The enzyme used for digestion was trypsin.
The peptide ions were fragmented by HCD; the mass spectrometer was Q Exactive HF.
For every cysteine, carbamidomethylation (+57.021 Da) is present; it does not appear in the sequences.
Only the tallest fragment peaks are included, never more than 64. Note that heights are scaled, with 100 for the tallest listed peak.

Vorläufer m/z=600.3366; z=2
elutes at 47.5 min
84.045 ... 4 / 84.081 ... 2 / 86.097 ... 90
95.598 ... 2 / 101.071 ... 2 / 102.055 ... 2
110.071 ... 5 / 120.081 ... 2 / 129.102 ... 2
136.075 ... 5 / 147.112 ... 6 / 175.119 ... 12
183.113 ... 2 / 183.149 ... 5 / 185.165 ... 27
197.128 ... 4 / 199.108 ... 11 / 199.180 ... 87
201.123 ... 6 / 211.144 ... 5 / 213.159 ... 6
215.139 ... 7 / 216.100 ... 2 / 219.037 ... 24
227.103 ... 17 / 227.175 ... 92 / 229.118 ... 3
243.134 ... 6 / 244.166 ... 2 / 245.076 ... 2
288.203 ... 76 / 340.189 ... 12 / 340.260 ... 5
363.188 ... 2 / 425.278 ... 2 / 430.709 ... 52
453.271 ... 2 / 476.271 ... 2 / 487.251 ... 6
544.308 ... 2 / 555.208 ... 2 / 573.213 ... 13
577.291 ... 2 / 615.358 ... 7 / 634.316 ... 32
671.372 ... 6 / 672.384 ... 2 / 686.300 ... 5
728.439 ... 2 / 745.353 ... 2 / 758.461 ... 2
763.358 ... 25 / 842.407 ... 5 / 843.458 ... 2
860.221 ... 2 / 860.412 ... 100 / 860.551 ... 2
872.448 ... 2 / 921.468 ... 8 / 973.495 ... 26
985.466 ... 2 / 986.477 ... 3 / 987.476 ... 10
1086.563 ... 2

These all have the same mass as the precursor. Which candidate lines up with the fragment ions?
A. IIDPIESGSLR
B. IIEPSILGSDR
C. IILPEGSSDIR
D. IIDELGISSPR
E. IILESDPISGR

C, IILPEGSSDIR. Count the b and y ions that match: 6 for A, 6 for B, 11 for C, 5 for D and 9 for E.

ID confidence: secure, 99%
Fragment assignments: 175.119 (y_1), 288.203 (y_2), 577.291 (y_5), 634.316 (y_6), 763.358 (y_7), 860.412 (y_8), 430.709 (y_8++), 973.495 (y_9), 487.251 (y_9++), 227.175 (b_2), 340.260 (b_3), 745.353 (y_7-H2O), 842.407 (y_8-H2O), 199.180 (a_2), 183.149 (internal-LP-CO), 199.108 (internal-PE-CO), 201.123 (internal-DI-CO), 211.144 (internal-LP), 227.103 (internal-PE), 229.118 (internal-DI), 340.189 (internal-LPE), 453.271 (internal-ILPE), 573.213 (internal-PEGSSD), 84.045 (E-H2O immonium), 86.097 (L/I immonium), 102.055 (E immonium)